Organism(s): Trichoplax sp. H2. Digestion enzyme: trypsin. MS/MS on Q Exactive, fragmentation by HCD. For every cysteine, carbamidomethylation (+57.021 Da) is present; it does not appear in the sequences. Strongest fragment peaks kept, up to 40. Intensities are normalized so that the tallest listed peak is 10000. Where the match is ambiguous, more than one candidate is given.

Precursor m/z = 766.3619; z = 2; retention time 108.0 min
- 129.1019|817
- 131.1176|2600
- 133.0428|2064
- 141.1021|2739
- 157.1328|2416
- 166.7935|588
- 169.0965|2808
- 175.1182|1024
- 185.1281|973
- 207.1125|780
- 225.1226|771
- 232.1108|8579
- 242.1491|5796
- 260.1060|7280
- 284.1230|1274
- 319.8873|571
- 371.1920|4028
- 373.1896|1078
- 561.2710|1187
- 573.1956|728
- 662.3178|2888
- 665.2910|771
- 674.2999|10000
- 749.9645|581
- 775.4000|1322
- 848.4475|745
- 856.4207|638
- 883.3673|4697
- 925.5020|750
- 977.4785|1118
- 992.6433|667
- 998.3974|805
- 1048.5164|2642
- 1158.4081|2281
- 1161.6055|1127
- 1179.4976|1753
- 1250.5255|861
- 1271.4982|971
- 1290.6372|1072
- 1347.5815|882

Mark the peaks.
133.0428 Imm-C(cam), 157.1328 a2, 175.1182 y1, 185.1281 b2, 284.1230 int(PAD), 561.2710 y5, 573.1956 int(PADCE), 662.3178 y6, 665.2910 y12-H2O++, 674.2999 y12++, 775.4000 y7, 1179.4976 y10, 1250.5255 y11, 1347.5815 y12

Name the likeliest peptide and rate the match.
* ALPADCEITGNTNR | 0.99
Probable second peptide in the scan: LQEIAENTSAQSIK (2+, m/z 766.40): 242.1491 b2, 371.1920 b3, 848.4475 y8, 977.4785 y9, 1048.5164 y10, 1161.6055 y11